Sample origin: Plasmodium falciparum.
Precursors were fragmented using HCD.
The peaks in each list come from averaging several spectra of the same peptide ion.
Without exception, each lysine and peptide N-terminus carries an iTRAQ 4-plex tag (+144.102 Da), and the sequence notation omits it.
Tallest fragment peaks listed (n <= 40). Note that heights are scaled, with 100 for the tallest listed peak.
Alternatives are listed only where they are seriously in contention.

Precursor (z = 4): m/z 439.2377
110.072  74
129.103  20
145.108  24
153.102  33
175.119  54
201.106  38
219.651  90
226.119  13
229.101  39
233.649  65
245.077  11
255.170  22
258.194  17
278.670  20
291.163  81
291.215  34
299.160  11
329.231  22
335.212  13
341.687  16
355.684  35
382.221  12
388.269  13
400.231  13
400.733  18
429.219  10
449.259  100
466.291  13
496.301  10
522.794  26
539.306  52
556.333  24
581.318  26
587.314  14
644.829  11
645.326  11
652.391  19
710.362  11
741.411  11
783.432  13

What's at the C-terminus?
Arginine, R.

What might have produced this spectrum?
LAHDEFPMLPQRR
Posterior probability: 0.99
Lower-ranked matches: none

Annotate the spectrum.
y1 175.12
y4 556.33
y4^2+ 278.67
y5^2+ 335.21
y6^2+ 400.73
y7^2+ 449.26
y8^2+ 522.79
y9^2+ 587.31
y10^2+ 644.83
b1 258.19
b2 329.23
b3 466.29
b3^2+ 233.65
b4 581.32
b4^2+ 291.16
b5 710.36
b5^2+ 355.68
b6^2+ 429.22
y4-NH3 539.31
y5-NH3 652.39
y6-NH3 783.43
internal PM-CO 201.11
internal PQ 226.12
internal PM 229.10
internal DE 245.08
internal PQR 382.22
immonium H 110.07
whole tag 145.11
y10^2+ 13C 645.33

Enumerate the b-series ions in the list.
b1, b2, b3, b4, b5 and b6.

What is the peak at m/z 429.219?
m/z 429.219 is identified as b6^2+, representing the first 6 residues (LAHDEF), charge 2+.